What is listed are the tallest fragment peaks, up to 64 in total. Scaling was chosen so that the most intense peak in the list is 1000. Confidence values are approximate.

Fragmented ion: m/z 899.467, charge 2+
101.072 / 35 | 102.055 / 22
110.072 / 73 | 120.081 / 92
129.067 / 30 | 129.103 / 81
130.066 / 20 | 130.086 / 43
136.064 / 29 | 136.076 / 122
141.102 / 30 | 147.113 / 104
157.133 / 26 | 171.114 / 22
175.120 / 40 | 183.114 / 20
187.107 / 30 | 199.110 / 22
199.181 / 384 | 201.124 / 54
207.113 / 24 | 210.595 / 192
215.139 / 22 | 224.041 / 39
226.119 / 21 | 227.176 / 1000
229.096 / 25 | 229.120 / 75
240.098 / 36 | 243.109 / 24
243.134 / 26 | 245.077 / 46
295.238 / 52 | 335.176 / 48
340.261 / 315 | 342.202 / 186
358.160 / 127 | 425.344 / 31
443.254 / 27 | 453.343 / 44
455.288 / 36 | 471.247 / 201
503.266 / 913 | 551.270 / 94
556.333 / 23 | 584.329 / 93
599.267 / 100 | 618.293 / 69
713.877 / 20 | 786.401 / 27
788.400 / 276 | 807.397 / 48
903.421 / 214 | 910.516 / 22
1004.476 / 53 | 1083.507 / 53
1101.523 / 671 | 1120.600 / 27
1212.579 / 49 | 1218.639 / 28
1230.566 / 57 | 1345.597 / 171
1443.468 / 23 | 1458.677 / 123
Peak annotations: {"y1 +K": 147.113, "y3 +GM": 335.176, "y5 +PA": 503.266, "y6 +D": 618.293, "y8 +GL": 788.400, "y9 +N(deam)": 903.421, "y10 +T": 1004.476, "y11 +P": 1101.523, "y11++": 551.270, "y12 +E": 1230.566, "y13 +D": 1345.597, "y14 +L": 1458.677, "b2 +LL": 227.176, "b3 +I": 340.261, "b4 +L": 453.343, "y1-H2O": 129.103, "y1-NH3": 130.086, "y11-H2O": 1083.507, "a2": 199.181, "int AG-CO": 101.072, "int AG": 129.067, "int GL": 171.114, "int PT": 199.110, "int LD-CO": 201.124, "int PAG": 226.119, "int LD": 229.120, "int DE": 245.077, "int ILD": 342.202, "int LDE": 358.160, "int LILD": 455.288, "int ILDE": 471.247, "int PTN(deam)GLD": 599.267, "immonium E": 102.055}
Interpretation: LLILDEPTN(deam)GLDPAGMK
Est. probability: 99%
Modified residues: deamidation on N9 | Calculated monoisotopic mass: 1796.9230 Da | Bonds covered: 12 of 16 | Protein match: Uncharacterized ABC transporter ATP-binding protein YdbJ (ydbJ, P96605) | Protein's organism: Bacillus subtilis | Precursor neutral mass: 1796.919 Da | Order not shown by the fragments: G10-L11, P13-A14, G15-M16

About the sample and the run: The sample material stems from Bacillus subtilis subsp. subtilis str. 168. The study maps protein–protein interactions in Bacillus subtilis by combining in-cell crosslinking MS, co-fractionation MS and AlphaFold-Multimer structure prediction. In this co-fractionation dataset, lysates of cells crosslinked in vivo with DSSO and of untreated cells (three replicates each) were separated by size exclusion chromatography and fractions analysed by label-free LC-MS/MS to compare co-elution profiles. Experimental condition: strain: 168. Cleaved with trypsin. The instrument was Q Exactive.